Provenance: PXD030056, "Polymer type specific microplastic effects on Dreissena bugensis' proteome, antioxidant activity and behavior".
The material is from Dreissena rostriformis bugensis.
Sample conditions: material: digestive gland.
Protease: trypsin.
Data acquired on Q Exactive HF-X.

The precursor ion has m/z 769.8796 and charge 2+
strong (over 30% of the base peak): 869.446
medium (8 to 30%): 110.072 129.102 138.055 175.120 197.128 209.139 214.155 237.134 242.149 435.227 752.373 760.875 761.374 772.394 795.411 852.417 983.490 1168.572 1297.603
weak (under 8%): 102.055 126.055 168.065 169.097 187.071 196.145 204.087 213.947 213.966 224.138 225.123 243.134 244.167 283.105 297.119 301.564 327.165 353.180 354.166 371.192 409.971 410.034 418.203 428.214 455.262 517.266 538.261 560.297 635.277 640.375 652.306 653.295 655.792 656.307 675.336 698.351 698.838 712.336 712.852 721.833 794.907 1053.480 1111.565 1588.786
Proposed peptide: QLEGQNPPGTVNER
Assignment confidence: 99%
PTMs: none
Monoisotopic mass: 1537.7485 Da
Precursor mass error: -2.5 ppm
Bond coverage: 10 of 13
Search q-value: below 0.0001
Protein match: Poly [ADP-ribose] polymerase (DPMN_010776, A0A9D4N2N4)
Observed mass: 1537.745 Da
Fragment ions: imm. E 102.06, y1 175.12, internal EG 187.07, a2 214.16, b2-H2O 224.14, b2-NH3 225.12, b2 242.15, internal LE 243.13, b3-H2O 353.18, b3-NH3 354.17, b3 371.19, y3 418.20, b4 428.21, y8++ 435.23, y4 517.27, b5-H2O 538.26, b6-H2O 652.31, b6-NH3 653.30, y6 675.34, precursor-H2O++ 760.88, precursor-NH3++ 761.37, y7 772.39, y8-NH3 852.42, y8 869.45, y9 983.49, y11 1168.57, y12 1297.60